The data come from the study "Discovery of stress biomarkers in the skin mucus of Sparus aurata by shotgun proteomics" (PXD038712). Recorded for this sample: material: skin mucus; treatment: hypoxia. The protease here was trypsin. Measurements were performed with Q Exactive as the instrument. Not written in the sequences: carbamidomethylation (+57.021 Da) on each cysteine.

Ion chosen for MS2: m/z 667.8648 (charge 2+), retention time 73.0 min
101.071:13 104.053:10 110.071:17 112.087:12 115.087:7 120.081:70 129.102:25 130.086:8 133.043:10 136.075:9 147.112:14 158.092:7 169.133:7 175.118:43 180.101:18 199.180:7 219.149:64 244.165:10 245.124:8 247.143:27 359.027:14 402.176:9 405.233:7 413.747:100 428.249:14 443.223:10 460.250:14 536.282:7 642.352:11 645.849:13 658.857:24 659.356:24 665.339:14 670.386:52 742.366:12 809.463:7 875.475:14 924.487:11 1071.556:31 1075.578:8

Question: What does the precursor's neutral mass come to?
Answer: With 1.00728 as the proton mass, (m/z − 1.00728) × 2 = 1333.715 Da.

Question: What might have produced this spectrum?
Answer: FVFDRPLPTSR - 99%

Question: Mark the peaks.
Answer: imm. R-NH3 = 112.087, imm. F = 120.081, y1-NH3 = 158.092, y1 = 175.118, a2 = 219.149, y2-NH3 = 245.124, b2 = 247.143, y7-NH3++ = 405.233, y7++ = 413.747, y4-NH3 = 443.223, y4 = 460.250, y9-NH3++ = 536.282, precursor-H2O++ = 658.857, precursor-H2O++ iso1 = 659.356, b5 = 665.339, y6 = 670.386, y7-NH3 = 809.463, b7 = 875.475, y8-NH3 = 924.487, y9-NH3 = 1071.556

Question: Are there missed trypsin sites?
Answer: Zero missed sites.